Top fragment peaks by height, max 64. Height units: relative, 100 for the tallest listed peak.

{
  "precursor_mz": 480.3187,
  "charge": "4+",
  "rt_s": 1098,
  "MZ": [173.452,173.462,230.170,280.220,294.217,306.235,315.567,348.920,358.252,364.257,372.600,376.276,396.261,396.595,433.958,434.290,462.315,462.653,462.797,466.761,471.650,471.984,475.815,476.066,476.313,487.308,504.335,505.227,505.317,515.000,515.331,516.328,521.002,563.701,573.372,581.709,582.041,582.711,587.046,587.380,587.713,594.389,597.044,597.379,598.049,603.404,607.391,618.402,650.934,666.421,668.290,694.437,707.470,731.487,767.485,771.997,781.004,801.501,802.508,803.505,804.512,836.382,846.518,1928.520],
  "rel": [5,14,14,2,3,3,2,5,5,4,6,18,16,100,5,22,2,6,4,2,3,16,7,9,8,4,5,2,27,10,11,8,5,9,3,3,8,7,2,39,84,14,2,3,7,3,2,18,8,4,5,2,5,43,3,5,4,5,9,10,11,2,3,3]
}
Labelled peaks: 230.170 is intact tag, 294.217 is b1^2, 315.567 is b2^3, 358.252 is b3^3, 376.276 is y1, 396.595 is b4^3, 434.290 is b5^3, 471.984 is b6^3, 475.815 is prec-H2O^4, 476.066 is prec-NH3^4, 476.313 is prec-NH3^4+i, 487.308 is y2-H2O, 505.317 is y2, 515.000 is b7^3, 515.331 is b7^3+i, 594.389 is b4^2, 618.402 is y3, 650.934 is b5^2, 666.421 is y7^2, 707.470 is b6^2, 731.487 is y4, 771.997 is b7^2, 846.518 is y5
Best match: [TMT6plex]-K[TMT6plex]K[TMT6plex]QDLLEK[TMT6plex]
How sure: 99%
Mods: a TMT 6/10/11-plex tag on the N-terminus, a TMT 6/10/11-plex tag on K1, a TMT 6/10/11-plex tag on K2 and a TMT 6/10/11-plex tag on K8
Theoretical neutral mass: 1917.2434 Da
Cleavages seen: 7 of 7
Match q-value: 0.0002
Protein: Fibrous sheath-interacting protein 2 (FSIP2, Q5CZC0)
Residues: 290-297
Protein's organism: Homo sapiens
Residues the ladder does not order: none

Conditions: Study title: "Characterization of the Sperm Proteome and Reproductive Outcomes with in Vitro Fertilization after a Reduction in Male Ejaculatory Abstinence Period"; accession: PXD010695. Sample from Homo sapiens. Cleaved with trypsin. The peptide ions were fragmented by HCD; the mass spectrometer was Orbitrap Fusion.